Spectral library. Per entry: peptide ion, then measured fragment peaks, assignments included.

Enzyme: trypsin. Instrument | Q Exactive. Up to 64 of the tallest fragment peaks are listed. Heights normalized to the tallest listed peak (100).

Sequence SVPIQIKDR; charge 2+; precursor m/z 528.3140
(101.071 4) = Imm-Q, (102.055 1), (104.850 1), (110.071 1), (119.176 1),
(120.080 1), (125.845 1), (129.102 7), (129.111 1), (130.085 1),
(136.075 9), (147.112 2), (155.081 2), (157.133 5), (159.091 3),
(159.112 27) = a2, (171.149 1), (175.118 10) = y1, (183.149 15) = internal PI-CO, (185.128 4),
(187.107 11) = b2, (190.124 1), (200.102 3), (211.144 8) = internal PI, (238.190 2),
(238.704 1), (249.158 2), (258.148 2), (290.145 2) = y2, (308.098 2),
(312.179 2), (321.191 2) = y5-H2O++, (330.195 4) = y5++, (339.203 8) = internal PIQ, (369.207 3),
(370.239 2), (386.740 6) = y6++, (418.241 4) = y3, (425.883 3), (426.218 3),
(435.264 100) = y7++, (452.289 2) = internal PIQI, (491.261 3), (531.326 9) = y4, (569.768 2),
(583.300 3), (583.791 2), (629.331 3), (638.819 5), (639.304 2),
(642.359 4) = y5-NH3, (659.383 23) = y5, (690.357 6), (737.401 7), (743.419 2),
(772.469 7) = y6, (853.414 2), (869.520 40) = y7, (968.455 2), (1002.417 2),
(1027.672 2)
Probability: 99%

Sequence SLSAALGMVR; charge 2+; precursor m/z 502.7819
(101.071 4), (110.071 5), (120.081 10), (129.102 2), (131.082 3) = internal SA-CO,
(136.076 3), (149.045 7), (157.134 2), (159.077 8) = internal SA, (167.056 6),
(173.129 87) = a2, (175.119 10) = y1, (185.092 2), (187.144 2), (199.181 3),
(201.124 30) = b2, (212.103 3) = internal SAA-H2O, (230.114 7) = internal SAA, (233.129 2), (239.095 3),
(242.150 2) = internal ALG, (243.135 2), (249.099 2), (254.150 2), (257.162 3) = y2-NH3,
(270.145 11) = b3-H2O, (274.188 2) = y2, (281.052 6), (288.156 7) = b3, (299.062 30),
(299.137 2), (313.188 3) = internal AALG, (341.183 8) = b4-H2O, (344.977 5), (359.030 5),
(393.719 2) = y8-H2O++, (394.210 2) = y8-NH3++, (405.229 3) = y3, (412.220 5) = b5-H2O, (415.037 11),
(430.230 3) = b5, (443.751 2), (445.223 3) = y4-NH3, (452.750 2), (462.250 36) = y4,
(464.250 3), (493.775 2) = precursor-H2O++, (496.733 2), (499.273 2), (575.334 30) = y5,
(579.274 6), (602.362 3), (646.371 34) = y6, (660.362 2), (678.342 2),
(717.408 23) = y7, (749.430 3), (778.393 2), (786.427 3) = y8-H2O, (804.440 100) = y8,
(807.432 2), (814.427 2), (886.491 2), (904.491 2)
Probability: 99%